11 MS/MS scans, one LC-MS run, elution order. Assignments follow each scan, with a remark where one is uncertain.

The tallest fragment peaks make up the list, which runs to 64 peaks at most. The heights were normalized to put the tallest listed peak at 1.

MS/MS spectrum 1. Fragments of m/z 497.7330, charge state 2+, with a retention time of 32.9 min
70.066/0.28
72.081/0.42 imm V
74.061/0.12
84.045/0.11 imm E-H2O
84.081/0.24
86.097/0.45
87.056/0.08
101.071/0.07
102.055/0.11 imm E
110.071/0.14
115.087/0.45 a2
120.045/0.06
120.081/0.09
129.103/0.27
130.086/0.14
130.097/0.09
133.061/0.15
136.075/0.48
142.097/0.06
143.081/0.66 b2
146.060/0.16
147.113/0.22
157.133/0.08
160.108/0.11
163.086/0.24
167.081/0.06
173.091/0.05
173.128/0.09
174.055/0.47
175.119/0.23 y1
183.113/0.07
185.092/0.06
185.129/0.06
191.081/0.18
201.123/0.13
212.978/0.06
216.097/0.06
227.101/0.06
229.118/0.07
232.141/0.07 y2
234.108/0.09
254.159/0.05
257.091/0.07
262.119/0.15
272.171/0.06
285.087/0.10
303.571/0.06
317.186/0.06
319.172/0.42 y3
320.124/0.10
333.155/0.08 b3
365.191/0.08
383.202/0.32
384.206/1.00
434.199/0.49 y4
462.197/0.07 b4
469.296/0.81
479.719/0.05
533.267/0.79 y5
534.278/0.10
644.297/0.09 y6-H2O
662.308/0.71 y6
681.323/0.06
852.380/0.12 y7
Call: AAW[Trp->Kynurenin]EVDSGR
Estimated confidence: 90%
Explained intensity: 37%
Bonds covered: 7 of 8
Protein match: Medium-chain specific acyl-CoA dehydrogenase, mitochondrial (ACADM, Q3SZB4)
Residues: 340-348

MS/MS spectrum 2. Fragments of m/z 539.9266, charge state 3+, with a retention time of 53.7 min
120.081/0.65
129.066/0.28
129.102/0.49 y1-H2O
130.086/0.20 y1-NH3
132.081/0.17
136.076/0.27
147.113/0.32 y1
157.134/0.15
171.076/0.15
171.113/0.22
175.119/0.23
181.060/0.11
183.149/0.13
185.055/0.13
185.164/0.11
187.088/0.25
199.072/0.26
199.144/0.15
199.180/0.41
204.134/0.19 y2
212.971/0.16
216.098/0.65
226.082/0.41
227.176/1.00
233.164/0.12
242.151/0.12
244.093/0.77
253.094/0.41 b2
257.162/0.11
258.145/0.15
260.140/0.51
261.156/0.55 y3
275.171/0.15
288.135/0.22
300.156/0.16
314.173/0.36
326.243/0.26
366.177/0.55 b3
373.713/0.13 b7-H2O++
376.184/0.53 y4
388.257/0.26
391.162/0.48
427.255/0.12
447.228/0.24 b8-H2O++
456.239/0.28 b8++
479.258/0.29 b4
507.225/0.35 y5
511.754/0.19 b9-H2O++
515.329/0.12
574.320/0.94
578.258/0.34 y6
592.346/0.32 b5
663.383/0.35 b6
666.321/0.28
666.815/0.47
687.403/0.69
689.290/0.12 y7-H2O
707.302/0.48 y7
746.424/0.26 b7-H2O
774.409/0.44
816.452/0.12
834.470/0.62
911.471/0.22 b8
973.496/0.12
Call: DHLLLATM[Oxidation]EAMN[Deamidated]GGK
Estimated confidence: 99%
Explained intensity: 33%
Bonds covered: 12 of 14
Protein match: Aldehyde dehydrogenase 1A1 (ALDH1A1, P48644)
Residues: 99-113

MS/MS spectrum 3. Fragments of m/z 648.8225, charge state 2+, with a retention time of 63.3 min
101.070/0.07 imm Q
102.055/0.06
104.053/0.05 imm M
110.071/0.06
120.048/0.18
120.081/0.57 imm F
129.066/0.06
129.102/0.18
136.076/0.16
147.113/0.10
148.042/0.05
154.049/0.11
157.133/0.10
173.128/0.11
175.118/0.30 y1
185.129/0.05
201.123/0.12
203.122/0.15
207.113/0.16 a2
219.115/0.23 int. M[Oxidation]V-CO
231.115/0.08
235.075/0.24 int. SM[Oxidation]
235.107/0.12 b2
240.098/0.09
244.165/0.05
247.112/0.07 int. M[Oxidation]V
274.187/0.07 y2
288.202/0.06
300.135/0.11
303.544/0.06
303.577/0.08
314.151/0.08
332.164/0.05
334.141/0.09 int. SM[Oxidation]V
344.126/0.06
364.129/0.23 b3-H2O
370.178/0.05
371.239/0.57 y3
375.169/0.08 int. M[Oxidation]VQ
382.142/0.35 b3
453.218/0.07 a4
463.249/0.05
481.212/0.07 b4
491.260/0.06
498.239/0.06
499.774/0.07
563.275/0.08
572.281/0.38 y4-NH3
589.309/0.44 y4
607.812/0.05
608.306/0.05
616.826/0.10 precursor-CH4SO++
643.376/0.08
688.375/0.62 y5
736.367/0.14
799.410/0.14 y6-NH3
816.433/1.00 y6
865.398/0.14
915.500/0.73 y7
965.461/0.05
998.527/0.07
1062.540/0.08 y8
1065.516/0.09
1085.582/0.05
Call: FSM[Oxidation]VQVW[Dioxidation]PVR
Estimated confidence: 90%
Explained intensity: 67%
Bonds covered: 8 of 9
Protein match: V-type proton ATPase catalytic subunit A (ATP6V1A, P31404)
Residues: 203-212

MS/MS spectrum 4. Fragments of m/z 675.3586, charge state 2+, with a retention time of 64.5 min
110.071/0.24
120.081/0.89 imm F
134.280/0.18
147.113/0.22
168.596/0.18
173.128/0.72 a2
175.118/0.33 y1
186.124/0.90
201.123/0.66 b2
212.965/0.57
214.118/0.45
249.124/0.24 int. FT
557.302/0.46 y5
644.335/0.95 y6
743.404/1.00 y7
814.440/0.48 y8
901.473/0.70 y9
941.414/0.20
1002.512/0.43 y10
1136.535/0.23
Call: SIFTSAVSPAAE[Methyl]R
Estimated confidence: 85%
Close rivals: other, 15%
Explained intensity: 68%
Bonds covered: 8 of 12
Protein match: Anion exchange protein (SLC4A4, A0A3Q1LSH1)
Residues: 35-47

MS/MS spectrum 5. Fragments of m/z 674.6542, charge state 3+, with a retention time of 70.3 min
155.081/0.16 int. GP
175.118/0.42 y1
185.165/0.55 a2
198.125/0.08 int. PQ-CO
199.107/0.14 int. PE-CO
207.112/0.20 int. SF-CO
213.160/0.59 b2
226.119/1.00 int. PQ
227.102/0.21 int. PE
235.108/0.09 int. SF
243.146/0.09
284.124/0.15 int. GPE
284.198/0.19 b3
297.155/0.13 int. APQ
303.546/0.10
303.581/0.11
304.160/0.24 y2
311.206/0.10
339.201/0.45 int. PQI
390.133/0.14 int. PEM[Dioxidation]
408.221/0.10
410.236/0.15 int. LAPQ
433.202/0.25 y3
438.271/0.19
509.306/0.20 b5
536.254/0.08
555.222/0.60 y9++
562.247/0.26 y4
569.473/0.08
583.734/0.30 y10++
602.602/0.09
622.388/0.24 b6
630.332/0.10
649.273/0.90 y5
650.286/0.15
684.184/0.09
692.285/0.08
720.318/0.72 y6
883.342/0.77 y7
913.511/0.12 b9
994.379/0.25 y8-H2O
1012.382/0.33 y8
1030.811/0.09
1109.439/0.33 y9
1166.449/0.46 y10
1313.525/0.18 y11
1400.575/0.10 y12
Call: VLAPQISFGPEM[Dioxidation]ASEEER
Estimated confidence: 90%
Explained intensity: 88%
Bonds covered: 15 of 17
Protein match: Ribosyldihydronicotinamide dehydrogenase [quinone] (NQO2, Q3SZT2)
Residues: 184-201

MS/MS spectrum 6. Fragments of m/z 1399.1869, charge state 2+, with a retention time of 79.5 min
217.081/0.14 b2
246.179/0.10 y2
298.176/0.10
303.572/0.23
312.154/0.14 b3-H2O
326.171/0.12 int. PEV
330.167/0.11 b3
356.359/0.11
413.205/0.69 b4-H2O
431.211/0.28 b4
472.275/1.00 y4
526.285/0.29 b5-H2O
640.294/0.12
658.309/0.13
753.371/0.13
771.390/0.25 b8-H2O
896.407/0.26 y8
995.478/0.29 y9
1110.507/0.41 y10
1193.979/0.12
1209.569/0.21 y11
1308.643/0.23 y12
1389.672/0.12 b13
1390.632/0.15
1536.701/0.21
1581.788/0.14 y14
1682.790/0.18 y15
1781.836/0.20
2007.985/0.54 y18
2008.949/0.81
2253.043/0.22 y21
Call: DTLTISGTPEVTC[Propionamide]VVVDVGHDDPEVK with an M+1 precursor
Estimated confidence: 99%
Explained intensity: 71%
Bonds covered: 15 of 25
Protein match: Ig-like domain-containing protein (A0A3Q1M3L6)
Residues: 155-180

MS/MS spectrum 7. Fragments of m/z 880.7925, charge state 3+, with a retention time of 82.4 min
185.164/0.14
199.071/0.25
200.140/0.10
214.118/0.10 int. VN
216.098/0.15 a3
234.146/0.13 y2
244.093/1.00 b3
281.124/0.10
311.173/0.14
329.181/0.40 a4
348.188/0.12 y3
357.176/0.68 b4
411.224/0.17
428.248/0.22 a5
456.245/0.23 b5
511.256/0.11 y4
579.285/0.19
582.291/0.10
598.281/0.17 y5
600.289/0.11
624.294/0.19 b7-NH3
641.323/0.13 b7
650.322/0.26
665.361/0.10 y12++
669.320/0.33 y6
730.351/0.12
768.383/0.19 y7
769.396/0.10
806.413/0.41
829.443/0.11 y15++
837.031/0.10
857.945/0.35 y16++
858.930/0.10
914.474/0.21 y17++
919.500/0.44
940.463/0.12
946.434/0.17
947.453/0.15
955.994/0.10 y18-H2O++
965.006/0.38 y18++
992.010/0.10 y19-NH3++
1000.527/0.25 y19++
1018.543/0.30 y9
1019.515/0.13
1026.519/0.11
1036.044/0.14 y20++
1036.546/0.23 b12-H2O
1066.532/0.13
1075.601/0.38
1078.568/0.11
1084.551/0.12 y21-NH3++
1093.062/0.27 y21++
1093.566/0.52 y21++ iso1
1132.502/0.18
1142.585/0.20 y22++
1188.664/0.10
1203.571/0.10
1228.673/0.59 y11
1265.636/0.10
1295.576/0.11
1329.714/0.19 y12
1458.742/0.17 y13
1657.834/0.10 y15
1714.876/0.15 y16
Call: N[Deamidated]GALVNAATLGAQETPLHLVASYNSK
Estimated confidence: 95%
Explained intensity: 65%
Bonds covered: 19 of 25
Protein match: Rabankyrin-5 (ANKFY1, A0A3Q1MD15)
Residues: 334-359

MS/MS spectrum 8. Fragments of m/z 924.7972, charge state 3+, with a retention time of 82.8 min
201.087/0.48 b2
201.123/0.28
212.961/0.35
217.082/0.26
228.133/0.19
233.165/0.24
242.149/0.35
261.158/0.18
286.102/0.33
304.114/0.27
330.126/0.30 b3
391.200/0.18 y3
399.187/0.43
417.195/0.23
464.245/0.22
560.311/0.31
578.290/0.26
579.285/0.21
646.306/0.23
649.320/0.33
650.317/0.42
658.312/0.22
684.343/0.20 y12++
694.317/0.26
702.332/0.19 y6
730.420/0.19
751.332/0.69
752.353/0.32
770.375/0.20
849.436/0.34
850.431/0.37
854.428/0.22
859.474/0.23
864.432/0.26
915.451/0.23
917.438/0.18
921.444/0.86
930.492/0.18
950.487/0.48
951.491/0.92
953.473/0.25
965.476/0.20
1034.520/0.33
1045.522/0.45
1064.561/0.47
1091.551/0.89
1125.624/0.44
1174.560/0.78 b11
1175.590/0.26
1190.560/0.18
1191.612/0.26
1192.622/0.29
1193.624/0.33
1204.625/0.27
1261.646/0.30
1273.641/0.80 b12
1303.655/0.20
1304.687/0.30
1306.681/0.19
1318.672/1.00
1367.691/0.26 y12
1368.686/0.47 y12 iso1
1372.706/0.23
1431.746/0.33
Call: AEELSAQLGFQVEPDQVILSHSPM[Oxidation]K with an M+3 precursor
Estimated confidence: 45%
Close rivals: other, 55%

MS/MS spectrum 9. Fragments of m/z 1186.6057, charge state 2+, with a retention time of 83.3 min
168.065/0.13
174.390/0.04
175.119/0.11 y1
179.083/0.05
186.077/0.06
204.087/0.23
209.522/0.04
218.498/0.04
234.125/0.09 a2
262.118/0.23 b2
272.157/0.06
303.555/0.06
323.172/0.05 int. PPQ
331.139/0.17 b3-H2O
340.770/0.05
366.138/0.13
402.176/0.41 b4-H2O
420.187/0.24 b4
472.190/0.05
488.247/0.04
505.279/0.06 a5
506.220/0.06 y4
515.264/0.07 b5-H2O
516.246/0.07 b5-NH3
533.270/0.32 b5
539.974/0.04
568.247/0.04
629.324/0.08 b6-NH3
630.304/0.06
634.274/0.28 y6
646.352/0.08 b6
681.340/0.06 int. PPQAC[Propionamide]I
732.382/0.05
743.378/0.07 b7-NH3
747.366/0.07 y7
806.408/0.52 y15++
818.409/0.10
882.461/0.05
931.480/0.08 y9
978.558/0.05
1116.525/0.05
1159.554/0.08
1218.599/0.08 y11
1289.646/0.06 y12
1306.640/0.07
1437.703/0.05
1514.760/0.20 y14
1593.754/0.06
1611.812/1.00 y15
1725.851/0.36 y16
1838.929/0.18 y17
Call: NFSAIINPPQAC[Propionamide]ILAIGASEDR with an M+1 precursor
Estimated confidence: 99%
Explained intensity: 75%
Bonds covered: 13 of 21
Protein match: Dihydrolipoyllysine-residue acetyltransferase component of pyruvate dehydrogenase complex (DLAT, P11180)
Residues: 575-596

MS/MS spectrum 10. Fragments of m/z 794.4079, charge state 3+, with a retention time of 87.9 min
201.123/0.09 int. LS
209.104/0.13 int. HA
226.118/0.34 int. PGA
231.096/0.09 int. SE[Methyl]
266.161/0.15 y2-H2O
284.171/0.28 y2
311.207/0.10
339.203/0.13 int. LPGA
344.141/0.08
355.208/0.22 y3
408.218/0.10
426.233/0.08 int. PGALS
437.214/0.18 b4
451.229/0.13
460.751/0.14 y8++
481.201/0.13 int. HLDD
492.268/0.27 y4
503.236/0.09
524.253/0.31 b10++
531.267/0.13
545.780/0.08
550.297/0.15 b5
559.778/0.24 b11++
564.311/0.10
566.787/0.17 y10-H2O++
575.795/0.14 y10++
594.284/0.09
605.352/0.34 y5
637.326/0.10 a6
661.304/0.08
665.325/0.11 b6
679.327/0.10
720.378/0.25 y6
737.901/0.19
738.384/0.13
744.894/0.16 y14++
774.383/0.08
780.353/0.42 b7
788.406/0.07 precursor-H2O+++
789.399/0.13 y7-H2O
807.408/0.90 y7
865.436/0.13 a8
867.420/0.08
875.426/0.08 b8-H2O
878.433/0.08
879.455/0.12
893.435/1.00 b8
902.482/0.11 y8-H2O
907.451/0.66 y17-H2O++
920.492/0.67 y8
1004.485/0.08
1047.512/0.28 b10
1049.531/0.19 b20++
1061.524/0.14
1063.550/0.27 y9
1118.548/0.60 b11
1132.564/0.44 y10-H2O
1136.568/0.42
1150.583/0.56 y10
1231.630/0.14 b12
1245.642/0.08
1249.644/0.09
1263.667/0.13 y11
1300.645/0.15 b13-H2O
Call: AVEHLDDLPGALSE[Methyl]LSDLHAHK
Estimated confidence: 90%
Explained intensity: 81%
Bonds covered: 16 of 21

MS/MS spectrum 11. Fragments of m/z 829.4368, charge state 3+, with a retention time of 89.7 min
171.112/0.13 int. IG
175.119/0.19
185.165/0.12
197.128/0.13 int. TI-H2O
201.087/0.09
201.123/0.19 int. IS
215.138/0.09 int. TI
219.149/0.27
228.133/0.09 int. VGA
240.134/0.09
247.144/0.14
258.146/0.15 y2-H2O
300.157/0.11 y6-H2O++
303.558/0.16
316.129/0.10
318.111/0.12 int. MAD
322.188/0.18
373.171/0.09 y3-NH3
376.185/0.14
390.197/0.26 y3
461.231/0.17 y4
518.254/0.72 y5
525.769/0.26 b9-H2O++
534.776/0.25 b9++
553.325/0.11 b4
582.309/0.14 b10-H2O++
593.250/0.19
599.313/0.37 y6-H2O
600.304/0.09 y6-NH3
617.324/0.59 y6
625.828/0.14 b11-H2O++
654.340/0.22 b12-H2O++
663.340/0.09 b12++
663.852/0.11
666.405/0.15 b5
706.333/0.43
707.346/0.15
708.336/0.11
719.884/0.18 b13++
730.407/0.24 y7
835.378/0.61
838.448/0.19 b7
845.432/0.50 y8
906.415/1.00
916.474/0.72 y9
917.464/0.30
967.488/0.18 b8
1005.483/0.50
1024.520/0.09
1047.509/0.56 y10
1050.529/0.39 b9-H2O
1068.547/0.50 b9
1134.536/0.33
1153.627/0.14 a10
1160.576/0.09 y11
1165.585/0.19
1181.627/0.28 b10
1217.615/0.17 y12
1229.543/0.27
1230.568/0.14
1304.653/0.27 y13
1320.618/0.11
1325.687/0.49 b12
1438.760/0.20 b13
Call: RPWIIGDETISGLMADIVGANEK with an M+1 precursor
Estimated confidence: 90%
Explained intensity: 62%
Bonds covered: 16 of 22
Protein match: Kynureninase (KYNU, A0A3Q1MGN6)
Residues: 139-161

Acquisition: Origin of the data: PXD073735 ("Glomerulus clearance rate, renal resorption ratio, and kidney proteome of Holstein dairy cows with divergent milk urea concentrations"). Species of origin: Bos taurus. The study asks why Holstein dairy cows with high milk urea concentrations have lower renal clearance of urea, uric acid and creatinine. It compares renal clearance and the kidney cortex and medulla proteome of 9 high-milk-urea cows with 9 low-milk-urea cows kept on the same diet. Recorded for this sample: strain: German Holstein; material: kidney cortex and medulla; medium: total mixed ration, 15% crude protein. Digest: trypsin. The measurements were made on Q Exactive HF.